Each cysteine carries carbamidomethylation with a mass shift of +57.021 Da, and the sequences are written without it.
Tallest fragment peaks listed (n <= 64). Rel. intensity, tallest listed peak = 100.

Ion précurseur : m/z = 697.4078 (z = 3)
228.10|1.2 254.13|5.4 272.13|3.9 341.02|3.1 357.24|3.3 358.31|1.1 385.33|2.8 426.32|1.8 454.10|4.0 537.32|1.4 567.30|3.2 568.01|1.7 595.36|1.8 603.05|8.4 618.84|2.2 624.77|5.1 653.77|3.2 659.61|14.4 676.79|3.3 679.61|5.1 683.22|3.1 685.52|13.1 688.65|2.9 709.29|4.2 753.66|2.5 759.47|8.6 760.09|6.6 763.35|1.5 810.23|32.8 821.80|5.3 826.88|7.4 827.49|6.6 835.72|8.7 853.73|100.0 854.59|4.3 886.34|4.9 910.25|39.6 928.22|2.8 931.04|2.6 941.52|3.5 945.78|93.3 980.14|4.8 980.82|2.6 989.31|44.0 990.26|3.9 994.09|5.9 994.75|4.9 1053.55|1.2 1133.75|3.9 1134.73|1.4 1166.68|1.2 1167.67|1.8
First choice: ISALSTTVLAPLGIYSDKIK
Est. probability: 99%
PTMs: none | Elemental formula: C96H164N22O29 | Calculated mass: 2089.2035 Da | Mass error: -0.9 ppm | Cleavages seen: 10 of 19 | Protein match: Lipoprotein (NWMN_0428, A0A0H3K722) | Location: 95-114 | Species: Staphylococcus aureus | Precursor neutral mass: 2089.202 Da
Ion assignments:
* 853.73 = y16++
* 945.78 = y18++
* 989.31 = y19++
* 910.25 = y17++
* 810.23 = y15++
* 659.61 = y12++
* 759.47 = y14++
* 603.05 = y11++
* 254.13 = b3-H2O
* 886.34 = b9
* 272.13 = b3
* 1133.75 = y10
* 357.24 = a4
* 567.30 = y10++
* 385.33 = b4
* 1167.67 = b12
* 1134.73 = y10 13C

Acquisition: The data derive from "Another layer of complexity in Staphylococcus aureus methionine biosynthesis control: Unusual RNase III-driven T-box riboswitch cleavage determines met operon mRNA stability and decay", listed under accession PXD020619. The biological source of the sample is Staphylococcus aureus subsp. aureus str. Newman. Sample details: strain: Newman; material: cells; medium: chemically defined medium without methionine; treatment: methionine addition after methionine deprivation; dose: 10 mM methionine. Protein digestion was performed with trypsin. Fragments were measured at unit resolution, so match them within 0.5 m/z.